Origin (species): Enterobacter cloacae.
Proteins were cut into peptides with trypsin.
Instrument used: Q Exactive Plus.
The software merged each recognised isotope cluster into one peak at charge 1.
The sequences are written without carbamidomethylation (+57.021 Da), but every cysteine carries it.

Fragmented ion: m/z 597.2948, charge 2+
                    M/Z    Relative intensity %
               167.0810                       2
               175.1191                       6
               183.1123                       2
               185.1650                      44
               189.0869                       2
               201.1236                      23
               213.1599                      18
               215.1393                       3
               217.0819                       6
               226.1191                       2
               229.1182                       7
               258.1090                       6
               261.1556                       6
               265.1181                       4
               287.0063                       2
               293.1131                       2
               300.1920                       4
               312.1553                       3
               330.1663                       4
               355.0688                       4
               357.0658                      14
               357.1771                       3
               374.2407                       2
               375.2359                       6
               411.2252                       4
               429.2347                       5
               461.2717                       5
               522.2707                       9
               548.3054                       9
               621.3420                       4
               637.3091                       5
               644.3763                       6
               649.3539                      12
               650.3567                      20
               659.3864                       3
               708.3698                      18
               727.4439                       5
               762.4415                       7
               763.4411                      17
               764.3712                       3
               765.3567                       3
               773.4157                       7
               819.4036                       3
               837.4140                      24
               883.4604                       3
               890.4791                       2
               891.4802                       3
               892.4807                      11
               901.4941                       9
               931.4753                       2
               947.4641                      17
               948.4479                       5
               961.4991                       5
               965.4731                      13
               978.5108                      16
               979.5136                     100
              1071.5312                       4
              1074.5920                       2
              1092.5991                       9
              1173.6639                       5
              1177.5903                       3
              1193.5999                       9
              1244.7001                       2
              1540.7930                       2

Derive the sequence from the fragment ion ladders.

Taking the precursor at m/z 597.2948 with its charge of 2+, we get a neutral mass of 1192.575 Da.

y series from the C-terminal end, starting value H2O + H+ (19.018):
y1 175.1191: +156.1013 = R
y3 375.2359: +200.1168 = possibly L/I + S, or T + V (order not shown)
y4 522.2707: +147.0348 = M(+15.99)
y5 621.3420: +99.0713 = V
y6 708.3698: +87.0278 = S
y7 837.4140: +129.0442 = E
y8 965.4731: +128.0591 = Q
Between the last y ion and the whole peptide (MH+): 228.11 = possibly D + L/I, or E + V, or M + P (order not shown)

b series | from N-terminus | start H+ (1.007):
b2 229.1182: +228.1109 = possibly D + L/I, or E + V, or M + P (order not shown)
b3 357.1771: +128.0589 = Q

So far the sequence reads (228.1109 Da)QESVM(ox)(200.1168 Da)R, with masses in place of the unread parts.

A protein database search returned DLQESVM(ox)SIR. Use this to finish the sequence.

Gap 228.1109 -> DL (228.111)
Gap 200.1168 -> SI (200.116)
The whole peptide comes to 1192.576 Da, against 1192.575 measured.

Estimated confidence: 99%
Matched peaks: 175.1191 -> y1, 201.1236 -> a2, 229.1182 -> b2, 357.1771 -> b3, 375.2359 -> y3, 522.2707 -> y4, 621.3420 -> y5, 644.3763 -> y6-CH4SO, 708.3698 -> y6, 773.4157 -> y7-CH4SO, 819.4036 -> y7-H2O, 837.4140 -> y7, 947.4641 -> y8-H2O, 948.4479 -> y8-NH3, 965.4731 -> y8